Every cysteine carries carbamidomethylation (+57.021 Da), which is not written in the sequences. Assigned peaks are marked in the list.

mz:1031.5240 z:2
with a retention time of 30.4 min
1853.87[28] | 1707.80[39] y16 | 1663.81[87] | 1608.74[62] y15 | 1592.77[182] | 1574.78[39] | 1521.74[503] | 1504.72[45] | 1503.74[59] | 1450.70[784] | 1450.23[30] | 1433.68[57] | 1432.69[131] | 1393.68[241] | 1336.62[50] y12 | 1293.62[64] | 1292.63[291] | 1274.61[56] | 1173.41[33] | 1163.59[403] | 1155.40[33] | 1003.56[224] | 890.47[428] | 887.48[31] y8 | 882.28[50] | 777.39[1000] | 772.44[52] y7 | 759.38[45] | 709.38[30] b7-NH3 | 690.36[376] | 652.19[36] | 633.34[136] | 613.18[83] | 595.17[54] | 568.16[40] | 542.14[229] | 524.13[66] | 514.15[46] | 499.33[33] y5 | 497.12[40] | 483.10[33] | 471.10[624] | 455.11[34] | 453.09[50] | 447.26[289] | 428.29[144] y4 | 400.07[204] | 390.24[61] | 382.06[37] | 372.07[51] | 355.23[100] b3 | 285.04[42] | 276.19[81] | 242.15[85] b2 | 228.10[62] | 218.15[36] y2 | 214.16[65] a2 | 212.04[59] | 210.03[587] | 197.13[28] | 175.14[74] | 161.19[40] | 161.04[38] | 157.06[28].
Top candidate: QLIVSNASCTTN(+0.98)CLAPLAK (prob. 65%) or something unlisted (prob. 35%)

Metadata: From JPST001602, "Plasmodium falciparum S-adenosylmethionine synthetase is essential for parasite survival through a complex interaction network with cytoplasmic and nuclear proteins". Recorded for this sample: organism: Plasmodium falciparum; strain: NF54; extract: streptavidin pull-down of biotinylated proteins; method: nanoLC-MS/MS Orbitrap Exploris 480 DDA positive mode. Digest: trypsin. The fragments were produced by HCD.